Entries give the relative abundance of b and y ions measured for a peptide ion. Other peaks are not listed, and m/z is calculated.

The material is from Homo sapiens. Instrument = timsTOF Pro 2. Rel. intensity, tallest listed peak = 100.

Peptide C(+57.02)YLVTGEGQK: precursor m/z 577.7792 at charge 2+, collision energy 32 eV
324.1013=59 (b2)
437.1853=54 (b3)
461.2354=9 (y4)
518.2569=29 (y5)
619.3046=70 (y6)
718.3730=23 (y7)
831.4570=26 (y8)
880.3870=8 (b8)
1008.4455=100 (b9)

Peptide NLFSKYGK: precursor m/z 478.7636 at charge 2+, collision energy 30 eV
367.1976=100 (y3)
462.2347=67 (b4)
495.2926=44 (y4)
582.3246=44 (y5)
729.3930=65 (y6)
842.4771=44 (y7)

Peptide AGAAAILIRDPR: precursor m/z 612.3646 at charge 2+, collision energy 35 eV
272.1717=100 (y2)
342.1772=19 (b5)
455.2613=28 (b6)
837.5305=24 (b9)
952.5574=76 (b10)
953.5891=9 (y8)

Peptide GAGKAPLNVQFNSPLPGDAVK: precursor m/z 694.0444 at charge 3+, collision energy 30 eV
350.2054=20 (y7++)
355.2032=41 (b8++)
385.2194=8 (b5)
398.7318=52 (y8++)
404.7374=52 (b9++)
432.2453=9 (y4)
442.2478=34 (y9++)
468.7667=21 (b10++)
489.2668=41 (y5)
542.3009=55 (b11++)
586.3195=100 (y6)
595.3562=49 (b7)
599.3224=48 (b12++)
642.8384=47 (b13++)
699.4036=34 (y7)
709.3992=43 (b8)
796.4332=69 (b16++)
796.4564=27 (y8)
808.4676=52 (b9)
883.4883=17 (y9)
936.5261=21 (b10)
997.5313=39 (y10)
1083.5946=9 (b11)
1144.5997=48 (y11)
1272.6583=20 (y12)
1284.6696=17 (b13)

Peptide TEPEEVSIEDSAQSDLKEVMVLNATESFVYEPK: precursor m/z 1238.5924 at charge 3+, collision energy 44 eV
244.1656=47 (y2)
328.1503=69 (b3)
373.2082=46 (y3)
536.2715=32 (y4)
586.2355=100 (b5)
635.3399=34 (y5)
685.3039=51 (b6)
772.3359=55 (b7)
782.4083=81 (y6)
863.9396=61 (y15++)
869.4404=76 (y7)
885.4200=16 (b8)
994.4526=41 (b18++)
1014.4626=19 (b9)
1043.9868=30 (b19++)
1106.5640=85 (y19++)
1159.0413=15 (b21++)
1170.5677=16 (y10)
1215.5833=30 (b22++)
1272.6047=14 (b23++)
1284.6107=14 (y11)
1293.1438=62 (y23++)
1308.1233=14 (b24++)
1350.6572=46 (y24++)
1415.1786=34 (y25++)
1423.1685=43 (b26++)
1471.7206=45 (y26++)
1515.2366=81 (y27++)
1617.6763=27 (b15)
1671.2845=89 (b30++)

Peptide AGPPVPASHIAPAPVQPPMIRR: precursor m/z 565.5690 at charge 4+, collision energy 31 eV
336.7023=8 (y5++)
385.2287=22 (y6++)
422.2398=13 (b5)
444.3041=35 (y3)
449.2580=30 (y7++)
498.7922=23 (y8++)
547.3186=68 (y9++)
582.8372=19 (y10++)
590.3297=11 (b7)
631.3635=60 (y11++)
666.8821=100 (y12++)
672.3974=6 (y5)
723.4241=58 (y13++)
769.4501=22 (y6)
835.4696=17 (y15++)
870.9882=25 (y16++)
919.5145=40 (y17++)
1093.6299=29 (y9)
1261.7197=7 (y11)

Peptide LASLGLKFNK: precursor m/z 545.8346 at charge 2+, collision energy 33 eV
408.2242=55 (y3)
536.3191=60 (y4)
649.4032=36 (y5)
706.4246=47 (y6)
830.5134=81 (b8)
906.5407=17 (y8)
977.5778=100 (y9)

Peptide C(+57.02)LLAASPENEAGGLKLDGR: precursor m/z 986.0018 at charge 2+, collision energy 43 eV
232.1404=37 (y2)
274.1220=37 (b2)
387.2061=29 (b3)
458.2432=100 (b4)
588.3464=49 (y5)
616.3123=59 (b6)
758.4519=33 (y7)
886.5105=41 (y9)
956.4506=16 (b9)
1015.5531=40 (y10)
1258.6385=17 (y12)
1355.6914=33 (y13)
1383.6573=16 (b14)
1442.7234=68 (y14)
1513.7605=16 (y15)
1584.7976=13 (y16)

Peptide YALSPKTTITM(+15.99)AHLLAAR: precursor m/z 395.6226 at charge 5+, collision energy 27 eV
246.1561=24 (y2)
317.1932=20 (y3)
340.7137=7 (y6++)
430.2773=49 (y4)
543.3613=100 (y5)
680.4202=41 (y6)
716.3687=25 (b13++)

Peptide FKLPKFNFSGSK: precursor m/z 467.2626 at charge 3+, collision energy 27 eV
291.1663=100 (y3)
378.1983=13 (y4)
457.7402=63 (y8++)
506.2665=32 (y9++)
525.2667=54 (y5)
562.8086=27 (y10++)
639.3097=13 (y6)
786.3781=72 (y7)
914.4730=30 (y8)
1124.6099=54 (y10)